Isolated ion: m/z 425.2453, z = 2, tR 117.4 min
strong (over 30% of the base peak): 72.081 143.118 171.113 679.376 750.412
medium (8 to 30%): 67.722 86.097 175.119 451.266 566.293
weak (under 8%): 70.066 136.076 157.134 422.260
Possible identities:
1) VALDYLR, 95%
2) GIIDLYR, 5%
The fragments do not clearly separate these candidates.
PTMs: none | Molecular formula: C39H64N10O11 | Calculated mass: 848.4756 Da | Error: +0.5 ppm | Backbone bonds with an ion: 5 of 6 | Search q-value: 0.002 | Precursor neutral mass: 848.476 Da | Residues whose order the peaks leave open: Y5-L6
Peaks accounted for (best match):
* 72.081 = imm(V)
* 86.097 = imm(L/I)
* 136.076 = imm(Y)
* 143.118 = a2
* 171.113 = b2
* 175.119 = y1
* 451.266 = y3
* 566.293 = y4
* 679.376 = y5
* 750.412 = y6

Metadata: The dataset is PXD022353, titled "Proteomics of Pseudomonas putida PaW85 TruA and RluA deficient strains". The biological source of the sample is Pseudomonas putida KT2440. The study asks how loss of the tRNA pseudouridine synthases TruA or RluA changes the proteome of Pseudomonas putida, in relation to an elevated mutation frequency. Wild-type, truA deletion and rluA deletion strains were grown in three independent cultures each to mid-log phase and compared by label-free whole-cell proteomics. Sample details: strain: PaW85 (KT2440 isogenic); material: whole cells; genotype: truA deletion; medium: M9 glucose + casamino acids; time: mid-log phase. The digest was prepared with trypsin. Run on LTQ Orbitrap XL.